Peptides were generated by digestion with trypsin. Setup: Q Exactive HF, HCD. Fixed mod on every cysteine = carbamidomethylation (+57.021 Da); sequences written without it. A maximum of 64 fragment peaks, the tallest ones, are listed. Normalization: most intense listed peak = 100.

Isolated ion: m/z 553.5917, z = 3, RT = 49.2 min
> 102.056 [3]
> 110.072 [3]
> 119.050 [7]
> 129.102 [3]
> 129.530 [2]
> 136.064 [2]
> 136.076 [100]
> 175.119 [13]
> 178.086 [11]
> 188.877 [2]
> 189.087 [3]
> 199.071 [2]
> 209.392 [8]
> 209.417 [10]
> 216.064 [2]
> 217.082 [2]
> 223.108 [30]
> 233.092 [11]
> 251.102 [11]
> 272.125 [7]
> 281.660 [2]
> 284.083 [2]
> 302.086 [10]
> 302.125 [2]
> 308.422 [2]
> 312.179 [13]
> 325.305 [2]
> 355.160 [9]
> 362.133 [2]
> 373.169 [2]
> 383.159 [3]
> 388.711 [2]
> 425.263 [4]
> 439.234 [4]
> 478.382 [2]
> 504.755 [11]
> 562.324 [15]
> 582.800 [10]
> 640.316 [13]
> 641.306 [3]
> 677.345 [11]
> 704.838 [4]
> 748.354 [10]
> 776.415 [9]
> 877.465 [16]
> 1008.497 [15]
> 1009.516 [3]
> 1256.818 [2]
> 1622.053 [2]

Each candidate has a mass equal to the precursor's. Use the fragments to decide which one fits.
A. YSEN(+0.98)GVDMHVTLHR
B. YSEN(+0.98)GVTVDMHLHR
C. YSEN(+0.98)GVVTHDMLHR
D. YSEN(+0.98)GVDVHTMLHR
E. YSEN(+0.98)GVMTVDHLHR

(E)
The number of matched b and y ions is 10 for A, 12 for B, 10 for C, 10 for D and 17 for E.

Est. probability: 99%
What each peak is: y1 at 175.119; y2 at 312.179; y3 at 425.263; y4 at 562.324; y4++ at 281.660; y5 at 677.345; y6 at 776.415; y6++ at 388.711; y7 at 877.465; y7++ at 439.234; y8 at 1008.497; y8++ at 504.755; y10++ at 582.800; y11++ at 640.316; y12++ at 704.838; y13++ at 748.354; b2 at 251.102; b2-H2O at 233.092; b3-H2O at 362.133; a2 at 223.108; internal SE-CO at 189.087; internal SE-H2O at 199.071; internal SE at 217.082; internal N(+0.98)GV at 272.125; E immonium at 102.056; H immonium at 110.072; Y immonium at 136.076